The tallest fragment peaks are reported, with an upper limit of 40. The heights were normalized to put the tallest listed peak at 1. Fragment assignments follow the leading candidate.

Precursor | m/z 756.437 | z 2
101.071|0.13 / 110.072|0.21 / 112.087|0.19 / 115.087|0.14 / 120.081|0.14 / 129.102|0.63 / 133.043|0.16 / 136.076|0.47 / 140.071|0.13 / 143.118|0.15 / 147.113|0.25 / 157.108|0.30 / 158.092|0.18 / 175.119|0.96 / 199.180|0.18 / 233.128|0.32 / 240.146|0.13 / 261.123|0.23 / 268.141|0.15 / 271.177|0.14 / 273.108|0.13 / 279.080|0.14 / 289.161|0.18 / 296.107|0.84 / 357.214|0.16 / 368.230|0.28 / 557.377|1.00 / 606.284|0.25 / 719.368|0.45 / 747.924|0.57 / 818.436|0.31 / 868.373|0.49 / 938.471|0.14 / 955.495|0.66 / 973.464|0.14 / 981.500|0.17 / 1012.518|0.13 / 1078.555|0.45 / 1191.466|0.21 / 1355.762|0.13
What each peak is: 175.119 y1, 557.377 y5, 1355.762 y13, 955.495 b9, 1012.518 b10, 157.108 y1-H2O, 158.092 y1-NH3, 271.177 y2-NH3, 268.141 b2-NH3, 938.471 b9-NH3, 747.924 precursor-NH3^2, 101.071 immonium Q, 112.087 immonium R-NH3
Possible sequences: {"RQAVNTAVDGVIIR": "probable"}
Modifications: none
Formula: C64H114N22O20
Intensity explained: 39%
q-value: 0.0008
Precursor neutral mass: 1510.859 Da

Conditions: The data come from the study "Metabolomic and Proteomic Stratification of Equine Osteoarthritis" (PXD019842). Sample source (organism): Equus caballus. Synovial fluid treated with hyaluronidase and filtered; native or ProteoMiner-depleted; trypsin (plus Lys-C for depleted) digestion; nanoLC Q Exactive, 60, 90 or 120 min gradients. Recorded for this sample: material: synovial fluid; extract: ProteoMiner depleted. The protease here was trypsin. The data come from Q Exactive.